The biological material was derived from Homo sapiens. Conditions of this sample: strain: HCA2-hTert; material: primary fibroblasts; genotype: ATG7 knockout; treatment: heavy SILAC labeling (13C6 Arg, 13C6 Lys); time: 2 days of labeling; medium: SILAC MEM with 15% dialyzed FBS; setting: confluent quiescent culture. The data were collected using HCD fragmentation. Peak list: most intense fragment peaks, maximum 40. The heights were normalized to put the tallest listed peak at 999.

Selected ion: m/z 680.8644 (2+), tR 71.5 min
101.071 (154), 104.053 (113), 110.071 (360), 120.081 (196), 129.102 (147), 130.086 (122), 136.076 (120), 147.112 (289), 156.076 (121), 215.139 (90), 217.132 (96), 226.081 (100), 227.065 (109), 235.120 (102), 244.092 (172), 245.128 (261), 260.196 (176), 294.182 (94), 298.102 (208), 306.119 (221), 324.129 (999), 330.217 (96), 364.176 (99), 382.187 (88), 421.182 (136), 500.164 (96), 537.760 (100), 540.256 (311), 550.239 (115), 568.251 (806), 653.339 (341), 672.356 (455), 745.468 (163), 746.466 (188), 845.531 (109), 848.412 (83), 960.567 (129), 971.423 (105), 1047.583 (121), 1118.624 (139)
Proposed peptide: QDASDVMQLLLK
Conf.: 90%
Runners-up: none
Theoretical neutral mass: 1359.7068 Da; Taxon: Homo sapiens; Residues the ladder does not order: Q1-D2, A3-V6, M7-L10
Ions assigned: 147.112 y1 +K; 260.196 y2 +L; 745.468 y6; 244.092 b2 +QD; 129.102 y1-H2O; 130.086 y1-NH3; 226.081 b2-H2O; 227.065 b2-NH3; 298.102 b3-NH3; 500.164 b5-NH3; 971.423 b9-NH3; 101.071 a1; 672.356 prec-NH3(2+); 104.053 imm(M)